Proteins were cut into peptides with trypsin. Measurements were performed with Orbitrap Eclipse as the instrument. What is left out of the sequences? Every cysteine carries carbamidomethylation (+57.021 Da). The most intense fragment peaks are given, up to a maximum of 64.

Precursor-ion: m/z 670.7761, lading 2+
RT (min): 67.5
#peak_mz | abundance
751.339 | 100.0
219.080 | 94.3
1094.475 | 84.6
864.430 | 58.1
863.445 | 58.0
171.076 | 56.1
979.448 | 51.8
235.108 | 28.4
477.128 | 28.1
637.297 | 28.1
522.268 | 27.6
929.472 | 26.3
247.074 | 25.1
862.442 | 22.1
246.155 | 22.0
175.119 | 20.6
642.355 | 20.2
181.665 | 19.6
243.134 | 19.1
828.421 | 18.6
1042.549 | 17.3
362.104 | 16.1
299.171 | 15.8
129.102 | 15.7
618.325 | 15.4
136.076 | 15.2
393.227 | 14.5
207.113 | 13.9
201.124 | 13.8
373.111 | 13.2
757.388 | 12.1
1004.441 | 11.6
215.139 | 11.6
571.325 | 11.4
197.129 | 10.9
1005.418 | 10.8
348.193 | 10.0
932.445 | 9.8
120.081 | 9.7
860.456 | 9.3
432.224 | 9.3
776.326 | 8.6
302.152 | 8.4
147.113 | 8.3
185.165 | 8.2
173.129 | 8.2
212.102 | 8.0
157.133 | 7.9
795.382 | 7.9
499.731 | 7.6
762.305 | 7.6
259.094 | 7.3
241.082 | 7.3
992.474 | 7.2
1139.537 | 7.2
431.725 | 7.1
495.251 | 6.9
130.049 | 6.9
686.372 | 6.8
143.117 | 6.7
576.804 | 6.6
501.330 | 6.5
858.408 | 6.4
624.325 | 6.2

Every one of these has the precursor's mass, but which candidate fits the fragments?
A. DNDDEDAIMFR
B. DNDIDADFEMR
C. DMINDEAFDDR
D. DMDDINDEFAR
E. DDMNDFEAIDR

D; DMDDINDEFAR.

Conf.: confident, 99%
Assignments: 120.08: immonium F; 175.12: y1; 219.08: a2; 246.16: y2; 247.07: b2; 362.10: b3; 393.23: y3; 477.13: b4; 522.27: y4; 637.30: y5; 751.34: y6; 864.43: y7; 979.45: y8; 1094.48: y9
Probably mixed in: AVQLTADAPLDAR, 2+, precursor 670.86. Ions: 299.17: b3; 642.36: y6; 757.39: y7; 828.42: y8; 929.47: y9; 1042.55: y10